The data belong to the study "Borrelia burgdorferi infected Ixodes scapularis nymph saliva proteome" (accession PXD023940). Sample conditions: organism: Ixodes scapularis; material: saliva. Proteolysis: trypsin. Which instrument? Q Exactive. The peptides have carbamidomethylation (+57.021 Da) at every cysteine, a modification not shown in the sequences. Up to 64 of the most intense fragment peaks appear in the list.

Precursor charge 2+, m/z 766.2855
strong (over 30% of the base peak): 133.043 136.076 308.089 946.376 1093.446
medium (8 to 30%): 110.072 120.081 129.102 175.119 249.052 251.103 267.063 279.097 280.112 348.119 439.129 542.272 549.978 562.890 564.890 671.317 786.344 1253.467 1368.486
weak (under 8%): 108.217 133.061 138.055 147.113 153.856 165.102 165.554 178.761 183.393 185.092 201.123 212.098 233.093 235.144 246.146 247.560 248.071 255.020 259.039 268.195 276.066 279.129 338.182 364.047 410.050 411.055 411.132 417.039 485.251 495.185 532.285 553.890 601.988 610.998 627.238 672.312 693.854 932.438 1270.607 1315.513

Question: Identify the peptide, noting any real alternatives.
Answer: YDCFCDEGFYR - confident

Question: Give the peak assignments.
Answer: 120.08 -> imm(F), 133.04 -> imm(C(cam)), 136.08 -> imm(Y), 175.12 -> y1, 248.07 -> internal-DC-CO, 251.10 -> a2, 276.07 -> internal-DC, 279.10 -> b2, 338.18 -> y2, 411.13 -> a3, 439.13 -> b3, 485.25 -> y3, 542.27 -> y4, 627.24 -> y9^2, 671.32 -> y5, 786.34 -> y6, 946.38 -> y7, 1093.45 -> y8, 1253.47 -> y9, 1368.49 -> y10

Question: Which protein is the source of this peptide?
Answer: Inducible metalloproteinase, putative (IscW_ISCW000520, B7P7B7, Ixodes scapularis), residues 152 to 162 (not unique: other genes encoding it, 1).

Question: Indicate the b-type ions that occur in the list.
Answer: b2 and b3.